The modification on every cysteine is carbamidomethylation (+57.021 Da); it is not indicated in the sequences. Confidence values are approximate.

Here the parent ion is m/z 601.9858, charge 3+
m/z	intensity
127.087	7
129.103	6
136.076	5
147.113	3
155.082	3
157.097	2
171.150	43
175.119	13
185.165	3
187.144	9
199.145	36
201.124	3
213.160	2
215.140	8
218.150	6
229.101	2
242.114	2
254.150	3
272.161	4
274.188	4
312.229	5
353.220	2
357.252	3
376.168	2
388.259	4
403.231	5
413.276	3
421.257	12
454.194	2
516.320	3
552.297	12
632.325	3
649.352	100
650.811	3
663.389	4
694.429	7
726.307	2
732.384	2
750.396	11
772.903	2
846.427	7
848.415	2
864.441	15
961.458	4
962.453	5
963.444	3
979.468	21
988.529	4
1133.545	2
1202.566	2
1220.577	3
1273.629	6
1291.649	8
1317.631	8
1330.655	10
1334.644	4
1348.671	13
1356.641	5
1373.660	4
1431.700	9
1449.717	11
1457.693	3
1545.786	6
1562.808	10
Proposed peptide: VVLTGPSK(+43.01)DNTPMFVR, probable
Modifications: carbamylation on K8
Molecular formula: C79H130N22O24S
Theoretical neutral mass: 1802.9349 Da
Explained intensity: 71%
Stretches of unproven order: P6-K8
Explained peaks:
127.09	int GP-CO
155.08	int GP
171.15	a2
175.12	y1
185.17	int VL-CO
187.14	int LT-CO
199.15	b2
213.16	int VL
215.14	int LT
229.10	int PM
242.11	int GPS
254.15	int LTG-H2O
272.16	int LTG
274.19	y2
312.23	b3
376.17	int PMF
413.28	b4
421.26	y3
552.30	y4
632.33	y5-NH3
649.35	y5
732.38	y6-H2O
750.40	y6
846.43	y7-H2O
864.44	y7
961.46	y8-H2O
962.45	y8-H2O isotope
963.44	y8-H2O 2nd isotope
979.47	y8
1133.55	y9-NH3
1220.58	y10-NH3
1317.63	y11-NH3
1334.64	y11
1373.66	y12-H2O

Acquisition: Sample species: Enterobacter cloacae. Sample conditions: strain: ATCC 23355; material: cell lysate; extract: streptavidin enrichment of click-labelled proteins. Proteins were digested with trypsin. Acquisition instrument: Q Exactive Plus. Peaks come from MaxQuant's processed lists, in which most multiply charged fragments are given as 1+.